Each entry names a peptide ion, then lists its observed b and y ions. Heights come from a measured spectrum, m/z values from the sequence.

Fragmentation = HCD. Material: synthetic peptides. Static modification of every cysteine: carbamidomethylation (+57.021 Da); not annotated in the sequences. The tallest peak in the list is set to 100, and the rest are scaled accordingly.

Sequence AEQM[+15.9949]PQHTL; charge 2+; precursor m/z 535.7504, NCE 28
132.102	1	y1
201.087	37	b2
233.150	9	y2
298.164	7	y5^2
329.146	39	b3
370.208	23	y3
371.681	2	y6^2
419.679	2	b7^2
435.711	29	y7^2
470.203	5	b8^2
476.181	30	b4
498.267	3	y4
500.232	4	y8^2
595.320	100	y5
701.292	2	b6
742.355	32	y6
838.351	3	b7
870.414	20	y7
999.456	1	y8

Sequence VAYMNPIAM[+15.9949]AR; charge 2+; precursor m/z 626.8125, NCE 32
171.113	23	b2
175.119	22	y1
246.156	8	y2
289.160	14	y5^2
334.176	39	b3
337.686	14	y6^2
394.708	8	y7^2
460.228	9	y8^2
464.229	17	y4
541.760	6	y9^2
577.313	7	y5
674.365	100	y6
788.408	47	y7
919.449	35	y8
1082.512	14	y9

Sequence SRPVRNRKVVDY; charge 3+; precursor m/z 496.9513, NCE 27
182.081	23	y1
244.140	20	b2
297.108	17	y2
433.757	16	b7^2
596.873	20	b10^2
623.357	100	y10^2
654.386	25	b11^2

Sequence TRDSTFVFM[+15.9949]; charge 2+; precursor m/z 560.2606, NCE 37
166.053	100	y1
258.156	3	b2
313.122	45	y2
373.183	4	b3
460.215	2	b4
561.263	10	b5
708.331	52	b6
807.400	43	b7
954.468	13	b8

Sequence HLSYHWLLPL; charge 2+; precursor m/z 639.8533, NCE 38
132.102	3	y1
229.155	100	y2
251.150	15	b2
319.656	15	b5^2
338.182	5	b3
342.239	3	y3
412.696	31	b6^2
469.238	7	b7^2
501.246	11	b4
638.305	57	b5
824.384	14	b6
937.468	10	b7
1050.552	3	b8

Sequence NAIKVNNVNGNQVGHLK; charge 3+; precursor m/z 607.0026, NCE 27
147.113	24	y1
186.087	30	b2
299.171	44	b3
377.714	32	b7^2
426.738	7	y8^2
427.248	18	b8^2
454.277	27	y4
483.759	21	y9^2
484.270	10	b9^2
553.346	23	y5
590.315	9	y11^2
633.831	6	b12^2
681.404	8	y6
696.871	8	y13^2
754.421	84	b7
760.918	89	y14^2
795.447	20	y7
817.460	49	y15^2
836.948	6	b16^2
852.469	46	y8
852.979	9	y16^2
853.489	35	b8
966.512	100	y9

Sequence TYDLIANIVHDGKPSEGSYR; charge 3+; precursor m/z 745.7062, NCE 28
175.119	5	y1
265.118	24	b2
380.145	58	b3
398.185	9	y7^2
482.236	6	y4
490.743	6	y9^2
493.229	26	b4
548.257	3	y10^2
606.313	7	b5
616.786	15	y11^2
666.321	16	y12^2
677.350	2	b6
722.863	9	y13^2
779.884	28	y14^2
795.363	32	y7
815.403	100	y15^2
871.945	60	y16^2
923.458	4	y8
928.487	30	y17^2
980.480	6	y9
986.000	91	y18^2
1095.506	5	y10
1232.565	6	y11
1331.634	2	y12

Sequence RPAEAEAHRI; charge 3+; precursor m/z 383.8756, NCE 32
132.102	1	y1
163.103	1	b3^2
213.135	31	y3^2
227.624	3	b4^2
248.653	18	y4^2
254.161	13	b2
263.143	2	b5^2
288.203	20	y2
313.174	3	y5^2
325.198	56	b3
327.664	1	b6^2
348.693	3	y6^2
425.262	56	y3
431.712	1	b8^2
448.733	1	y8^2
454.241	100	b4
496.299	75	y4
509.762	2	b9^2
525.278	54	b5
625.342	26	y5
654.321	29	b6
696.379	13	y6
725.358	3	b7
825.421	3	y7
862.417	1	b8
896.458	3	y8
993.511	1	y9

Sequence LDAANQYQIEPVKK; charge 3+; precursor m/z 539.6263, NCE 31
147.113	23	y1
229.118	88	b2
236.168	2	y4^2
275.208	25	y2
300.155	21	b3
357.231	2	y6^2
371.193	9	b4
374.276	3	y3
421.261	2	y7^2
471.329	91	y4
485.235	6	b5
502.792	5	y8^2
566.822	7	y9^2
600.372	30	y5
613.294	21	b6
623.843	40	y10^2
659.362	43	y11^2
694.880	97	y12^2
713.456	47	y6
752.394	100	y13^2
776.357	6	b7
841.514	36	y7
904.416	6	b8
1004.578	30	y8
1132.636	5	y9
1246.679	4	y10

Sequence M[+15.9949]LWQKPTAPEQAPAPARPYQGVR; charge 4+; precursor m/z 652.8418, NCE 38
175.119	22	y1
261.127	15	b2
447.206	10	b3
459.267	2	y4
522.291	27	y9^2
557.809	12	y10^2
575.265	3	b4
606.336	100	y11^2
641.854	33	y12^2
705.884	35	y13^2
719.383	19	y6
770.405	23	y14^2
818.931	36	y15^2
854.450	5	y16^2
904.974	6	y17^2
953.500	32	y18^2
972.497	3	b8
1017.548	2	y19^2

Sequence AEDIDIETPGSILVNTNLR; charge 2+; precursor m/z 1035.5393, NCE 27
175.119	3	y1
201.087	4	b2
288.203	1	y2
316.114	20	b3
402.246	2	y3
429.198	9	b4
503.294	3	y4
544.225	27	b5
592.343	3	y11^2
617.337	16	y5
642.867	3	y12^2
657.309	15	b6
716.405	9	y6
786.352	8	b7
829.489	13	y7
887.399	14	b8
942.573	5	y8
1029.605	3	y9
1086.627	4	y10
1183.679	100	y11
1284.727	34	y12
1354.674	1	b13
1413.770	32	y13
1453.742	1	b14
1526.854	6	y14
1641.881	8	y15

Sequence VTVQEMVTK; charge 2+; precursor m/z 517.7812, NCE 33
147.113	27	y1
201.123	69	b2
248.160	41	y2
347.229	24	y3
368.189	3	y6^2
417.723	8	y7^2
478.269	30	y4
557.293	2	b5
607.312	48	y5
688.333	6	b6
735.371	91	y6
834.439	100	y7
935.487	57	y8

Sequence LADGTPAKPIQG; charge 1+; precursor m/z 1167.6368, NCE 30
204.098	19	y2
414.235	60	y4
458.225	20	b5
542.330	53	y5
555.277	11	b6
626.314	29	b7
710.420	100	y7
754.409	40	b8
811.467	7	y8
851.462	14	b9
868.489	31	y9
964.546	17	b10
983.516	9	y10
1092.605	14	b11

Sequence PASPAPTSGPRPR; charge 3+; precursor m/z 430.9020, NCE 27
169.097	29	b2
175.119	1	y1
256.129	19	b3
272.172	2	y2
424.219	2	b5
434.243	24	y8^2
469.762	11	y9^2
510.267	1	b11^2
518.288	82	y10^2
561.804	100	y11^2
597.323	61	y12^2
867.480	2	y8